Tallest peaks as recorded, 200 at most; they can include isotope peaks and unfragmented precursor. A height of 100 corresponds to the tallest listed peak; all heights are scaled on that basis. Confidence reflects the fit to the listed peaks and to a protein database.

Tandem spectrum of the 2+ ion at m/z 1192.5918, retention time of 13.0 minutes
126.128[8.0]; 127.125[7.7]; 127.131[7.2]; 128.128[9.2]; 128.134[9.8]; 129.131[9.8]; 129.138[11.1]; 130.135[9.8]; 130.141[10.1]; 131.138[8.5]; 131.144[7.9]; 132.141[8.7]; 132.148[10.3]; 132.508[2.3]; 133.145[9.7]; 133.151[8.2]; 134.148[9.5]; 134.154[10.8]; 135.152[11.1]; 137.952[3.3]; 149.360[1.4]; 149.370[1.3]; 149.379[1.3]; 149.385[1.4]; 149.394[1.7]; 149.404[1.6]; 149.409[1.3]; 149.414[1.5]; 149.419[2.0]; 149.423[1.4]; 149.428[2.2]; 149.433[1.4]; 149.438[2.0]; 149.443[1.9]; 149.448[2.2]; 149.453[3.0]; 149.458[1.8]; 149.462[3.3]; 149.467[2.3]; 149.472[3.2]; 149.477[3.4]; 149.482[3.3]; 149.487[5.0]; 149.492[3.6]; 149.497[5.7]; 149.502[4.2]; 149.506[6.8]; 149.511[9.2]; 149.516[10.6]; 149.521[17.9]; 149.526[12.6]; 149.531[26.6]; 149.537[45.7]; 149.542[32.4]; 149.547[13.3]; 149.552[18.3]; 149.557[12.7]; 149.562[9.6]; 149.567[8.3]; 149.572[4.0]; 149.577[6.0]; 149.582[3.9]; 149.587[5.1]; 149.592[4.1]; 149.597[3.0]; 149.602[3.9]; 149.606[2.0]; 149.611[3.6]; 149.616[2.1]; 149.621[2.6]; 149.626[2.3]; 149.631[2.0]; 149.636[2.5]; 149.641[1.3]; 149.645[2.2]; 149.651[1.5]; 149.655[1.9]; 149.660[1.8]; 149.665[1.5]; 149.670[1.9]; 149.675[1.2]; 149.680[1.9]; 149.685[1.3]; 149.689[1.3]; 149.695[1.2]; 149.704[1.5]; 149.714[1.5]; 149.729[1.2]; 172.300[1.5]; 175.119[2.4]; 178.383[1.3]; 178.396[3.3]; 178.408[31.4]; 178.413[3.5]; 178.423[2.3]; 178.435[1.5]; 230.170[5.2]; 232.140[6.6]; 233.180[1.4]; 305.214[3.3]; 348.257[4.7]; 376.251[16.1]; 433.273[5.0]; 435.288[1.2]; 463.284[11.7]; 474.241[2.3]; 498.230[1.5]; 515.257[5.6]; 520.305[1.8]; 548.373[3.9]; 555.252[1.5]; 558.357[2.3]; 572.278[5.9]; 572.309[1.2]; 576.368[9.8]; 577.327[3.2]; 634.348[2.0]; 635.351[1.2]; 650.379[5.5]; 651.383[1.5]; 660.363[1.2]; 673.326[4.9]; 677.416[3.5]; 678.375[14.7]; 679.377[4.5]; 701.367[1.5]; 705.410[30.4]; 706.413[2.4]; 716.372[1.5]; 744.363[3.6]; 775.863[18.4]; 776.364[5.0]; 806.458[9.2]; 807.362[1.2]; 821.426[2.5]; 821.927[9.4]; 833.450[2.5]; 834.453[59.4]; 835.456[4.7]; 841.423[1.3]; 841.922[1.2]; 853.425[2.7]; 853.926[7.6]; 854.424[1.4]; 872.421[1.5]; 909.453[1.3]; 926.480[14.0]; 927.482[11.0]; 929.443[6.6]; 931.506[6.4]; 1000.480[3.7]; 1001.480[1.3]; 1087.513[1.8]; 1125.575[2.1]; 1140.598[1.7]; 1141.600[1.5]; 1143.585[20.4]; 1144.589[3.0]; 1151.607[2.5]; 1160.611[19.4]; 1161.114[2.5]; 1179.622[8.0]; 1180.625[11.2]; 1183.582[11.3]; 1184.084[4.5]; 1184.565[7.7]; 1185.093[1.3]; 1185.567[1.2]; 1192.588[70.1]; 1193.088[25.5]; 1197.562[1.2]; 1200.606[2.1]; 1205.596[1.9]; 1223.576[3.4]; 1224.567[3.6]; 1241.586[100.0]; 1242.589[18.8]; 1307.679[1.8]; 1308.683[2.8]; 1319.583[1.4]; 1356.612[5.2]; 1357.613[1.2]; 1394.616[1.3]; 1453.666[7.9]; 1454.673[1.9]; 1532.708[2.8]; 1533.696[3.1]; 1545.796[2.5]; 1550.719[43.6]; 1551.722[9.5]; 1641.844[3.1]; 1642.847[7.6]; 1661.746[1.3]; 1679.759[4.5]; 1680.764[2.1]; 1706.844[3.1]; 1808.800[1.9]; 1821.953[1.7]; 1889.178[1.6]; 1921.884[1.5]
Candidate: [TMTpro]-ASLEEPPDGPSAGQATGPGEGR (99%)
PTMs: a TMTpro tag on the N-terminus | Chemical formula: C93[13C]7H159N27[15N]2O38 | Monoisotopic mass: 2383.1576 Da | Error: +4.8 ppm | Intensity explained: 56% | Cleavages seen: 19 of 21 | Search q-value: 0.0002 | From protein: Phosphatidylserine synthase 2 (PTDSS2, Q9BVG9) | Measured neutral mass: 2383.169 Da | Stretches of unproven order: P18-E20
Identified fragments: 126.128 = reporter ion | 127.125 = reporter ion | 127.131 = reporter ion | 128.128 = reporter ion | 128.134 = reporter ion | 129.131 = reporter ion | 129.138 = reporter ion | 130.135 = reporter ion | 130.141 = reporter ion | 131.138 = reporter ion | 131.144 = reporter ion | 132.141 = reporter ion | 132.148 = reporter ion | 133.145 = reporter ion | 133.151 = reporter ion | 134.148 = reporter ion | 134.154 = reporter ion | 135.152 = reporter ion | 175.119 = y1 | 232.140 = y2 | 305.214 = tag ion | 348.257 = a1 | 376.251 = b1 | 435.288 = a2 | 463.284 = b2 | 498.230 = y5-17 | 515.257 = y5 | 548.373 = a3 | 555.252 = y6-17 | 558.357 = b3-18 | 572.278 = y6 | 576.368 = b3 | 673.326 = y7 | 677.416 = a4 | 705.410 = b4 | 706.413 = b4 M+1 | 744.363 = y8 | 775.863 = y17^2 | 776.364 = y17^2 M+1 | 806.458 = a5 | 834.453 = b5 | 835.456 = b5 M+1 | 872.421 = y9 | 929.443 = y10 | 931.506 = b6 | 1000.480 = y11 | 1001.480 = y11 M+1 | 1087.513 = y12 | 1125.575 = b8-18 | 1143.585 = b8 | 1144.589 = b8 M+1 | 1183.582 = prec-18^2 | 1184.084 = prec-18^2 M+1 | 1184.565 = y13 | 1185.567 = y13 M+1 | 1192.588 = prec^2 | 1193.088 = prec^2 M+1 | 1200.606 = b9 | 1223.576 = y14-18 | 1224.567 = y14-17 | 1241.586 = y14 | 1242.589 = y14 M+1 | 1356.612 = y15 | 1357.613 = y15 M+1 | 1453.666 = y16 | 1454.673 = y16 M+1 | 1532.708 = y17-18 | 1533.696 = y17-17 | 1550.719 = y17 | 1551.722 = y17 M+1 | 1661.746 = y18-18 | 1679.759 = y18 | 1680.764 = y18 M+1 | 1808.800 = y19 | 1921.884 = y20

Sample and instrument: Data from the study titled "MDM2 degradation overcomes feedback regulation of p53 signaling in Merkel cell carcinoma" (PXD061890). Taxonomy: Homo sapiens. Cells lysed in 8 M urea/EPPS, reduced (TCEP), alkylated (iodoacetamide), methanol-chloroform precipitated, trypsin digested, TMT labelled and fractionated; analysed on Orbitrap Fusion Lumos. Protease for the digest: trypsin. Spectra from Orbitrap Fusion Lumos, fragmentation method HCD.